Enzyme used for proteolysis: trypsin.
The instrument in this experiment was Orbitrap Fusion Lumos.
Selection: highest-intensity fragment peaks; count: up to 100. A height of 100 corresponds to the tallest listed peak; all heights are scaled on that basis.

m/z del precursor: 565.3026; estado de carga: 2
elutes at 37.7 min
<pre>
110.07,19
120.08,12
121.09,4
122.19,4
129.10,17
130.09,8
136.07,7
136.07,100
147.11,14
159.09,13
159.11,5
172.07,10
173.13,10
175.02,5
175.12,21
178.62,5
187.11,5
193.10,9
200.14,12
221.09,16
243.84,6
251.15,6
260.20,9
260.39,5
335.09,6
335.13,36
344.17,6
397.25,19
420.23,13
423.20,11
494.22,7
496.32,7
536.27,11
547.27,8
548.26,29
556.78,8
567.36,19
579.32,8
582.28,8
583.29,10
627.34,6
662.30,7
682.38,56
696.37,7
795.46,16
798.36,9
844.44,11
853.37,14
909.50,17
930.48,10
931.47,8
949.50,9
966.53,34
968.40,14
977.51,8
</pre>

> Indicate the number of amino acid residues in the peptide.
Residue count: 10.

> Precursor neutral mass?
1128.591 Da, which is the difference m/z − 1.00728 multiplied by 2.

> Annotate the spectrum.
147.11 y1
260.20 y2
397.25 y3
496.32 y4
567.36 y5
682.38 y6
795.46 y7
909.50 y8
966.53 y9
221.09 b2
335.13 b3
129.10 y1-H2O
130.09 y1-NH3
949.50 y9-NH3
853.37 b8-NH3
193.10 a2
556.78 prec-NH3++
172.07 internal GN
251.15 internal HL
423.20 internal DAVH
110.07 imm(H)
136.07 imm(Y)

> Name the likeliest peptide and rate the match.
YGNIDAVHLK - very high

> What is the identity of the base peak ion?
It is imm(Y) at m/z 136.07: the immonium ion of tyrosine.

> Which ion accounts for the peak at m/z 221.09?
Ion b2 is the peak at m/z 221.09: the first 2 residues (YG), charge 1+.

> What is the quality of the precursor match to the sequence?
The error is -1.9 ppm, given a calculated m/z of 565.3037.